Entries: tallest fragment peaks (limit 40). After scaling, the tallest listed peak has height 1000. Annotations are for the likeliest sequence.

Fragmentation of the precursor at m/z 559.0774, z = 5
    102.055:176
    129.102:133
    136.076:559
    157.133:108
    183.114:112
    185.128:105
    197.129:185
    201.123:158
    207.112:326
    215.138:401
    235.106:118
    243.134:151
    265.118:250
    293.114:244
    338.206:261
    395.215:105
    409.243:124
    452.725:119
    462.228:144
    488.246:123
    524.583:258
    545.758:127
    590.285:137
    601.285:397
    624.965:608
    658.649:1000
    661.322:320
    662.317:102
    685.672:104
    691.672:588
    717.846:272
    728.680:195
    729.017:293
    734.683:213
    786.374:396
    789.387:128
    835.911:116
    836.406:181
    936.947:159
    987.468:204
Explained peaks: y4+ at 462.228, y5+ +Q at 590.285, y6+ +A at 661.322, y7++ +K at 395.215, y8++ +D at 452.725, y9++ +A at 488.246, y10++ +D at 545.758, y13++ +SKE at 717.846, y14++ +H at 786.374, y14+++ at 524.583, y15++ +V at 835.911, y16+++ +M at 601.285, y17++ +A at 936.947, y17+++ at 624.965, y18++ +T at 987.468, y18+++ at 658.649, y19+++ +V at 691.672, b2+ +EI at 243.134, b20+++ at 734.683, b3-H2O+ at 338.206, b4-H2O+ at 409.243, a1+ at 102.055, a2+ at 215.138, int. LA-CO at 157.133, int. VT-H2O at 183.114, int. LA at 185.128, int. VT at 201.123, int. AY-CO at 207.112, int. AY at 235.106, int. YE-CO at 265.118, int. YE at 293.114, Y immonium at 136.076, y15++ isotope at 836.406
Match: EILAYEVTAMVHSKEDADKAQEASR
Probability: 99%
Calculated mass: 2790.3494 Da
Error: +0.4 ppm
Explained intensity: 88%
Cleavages seen: 15 of 24
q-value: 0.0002
Protein: Tyrosine--tRNA ligase (tyrS, A0A4P9C8D3)
Residues: 292-316
Species: Eubacterium maltosivorans
Observed mass: 2790.351 Da

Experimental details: Sampled organism(s): Eubacterium maltosivorans. Experimental condition: material: cells; medium: basal medium with 2.5 g/L peptone and 2.5 g/L yeast extract; time: late exponential phase. The protease here was trypsin. Acquired on Orbitrap Exploris 480 with HCD.